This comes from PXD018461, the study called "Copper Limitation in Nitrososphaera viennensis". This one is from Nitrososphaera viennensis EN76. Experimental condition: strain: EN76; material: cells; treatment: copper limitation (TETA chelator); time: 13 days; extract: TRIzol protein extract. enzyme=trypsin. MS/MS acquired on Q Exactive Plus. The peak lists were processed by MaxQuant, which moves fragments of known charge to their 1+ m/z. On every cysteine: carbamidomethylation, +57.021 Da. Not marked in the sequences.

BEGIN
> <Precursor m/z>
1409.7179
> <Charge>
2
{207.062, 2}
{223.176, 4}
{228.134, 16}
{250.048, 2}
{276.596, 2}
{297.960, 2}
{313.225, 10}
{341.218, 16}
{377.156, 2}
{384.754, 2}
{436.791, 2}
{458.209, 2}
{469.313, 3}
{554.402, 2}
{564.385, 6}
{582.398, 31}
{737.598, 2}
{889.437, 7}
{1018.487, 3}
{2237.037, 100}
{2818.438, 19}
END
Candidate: GGLIKLPAGMTFDEASLVEPLACCIR - 60%
Assigned peaks:
228.134: b3
313.225: a4
341.218: b4
458.209: int. PAGMT
469.313: b5
554.402: a6
564.385: b6-18
582.398: b6
889.437: y7
1018.487: y8
2237.037: y20
2818.438: precursor